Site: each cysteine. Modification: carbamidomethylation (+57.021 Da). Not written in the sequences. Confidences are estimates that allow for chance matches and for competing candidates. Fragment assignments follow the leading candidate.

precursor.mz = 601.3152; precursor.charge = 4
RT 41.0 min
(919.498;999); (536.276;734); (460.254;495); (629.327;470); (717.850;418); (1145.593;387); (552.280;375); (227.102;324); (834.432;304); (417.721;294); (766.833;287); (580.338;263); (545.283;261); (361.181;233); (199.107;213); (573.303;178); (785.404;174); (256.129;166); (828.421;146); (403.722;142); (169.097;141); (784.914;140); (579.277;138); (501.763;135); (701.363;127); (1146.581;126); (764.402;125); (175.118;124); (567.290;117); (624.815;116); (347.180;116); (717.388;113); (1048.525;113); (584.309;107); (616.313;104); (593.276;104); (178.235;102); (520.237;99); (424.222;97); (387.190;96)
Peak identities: y8 (919.498), b9-H2O^2 (536.276), y8^2 (460.254), b11^2 (629.327), y10 (1145.593), int PE (227.102), b6 (834.432), b6^2 (417.721), b11-H3PO4^2 (580.338), b9^2 (545.283), b5^2 (361.181), int PE-CO (199.107), y10^2 (573.303), int PAS (256.129), int PA (169.097), y15^2 (784.914), int PAPEPS (579.277), b8^2 (501.763), y9 (1048.525), int PASPA (424.222)
Top hit: RRS(ph)LQLPASPAPEPSTRPAYK (0.90)
Modifications: phosphorylation on S3; Elemental formula: C102H169N32O33P; Calculated mass: 2401.2267 Da; Explained intensity: 66%; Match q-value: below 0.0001; Source protein: Pleckstrin homology domain-containing family A member 6 (Plekha6, Q7TQG1); Residues: 965-985; Observed mass: 2401.232 Da; Order not fixed by the main ion series: R1-Q5, P7-A8, P10-A11, P14-K21

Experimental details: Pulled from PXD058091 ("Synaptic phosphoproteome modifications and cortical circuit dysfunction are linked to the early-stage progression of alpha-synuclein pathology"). Organism of origin: Mus musculus. Experimental condition: strain: C57; material: sensorimotor cortex homogenate; treatment: alpha-synuclein preformed fibrils; time: 3 months post-injection; extract: phosphopeptide enrichment (PolyMAC). Cleaved with trypsin. Fragmentation by HCD; spectra measured on Orbitrap Fusion Lumos.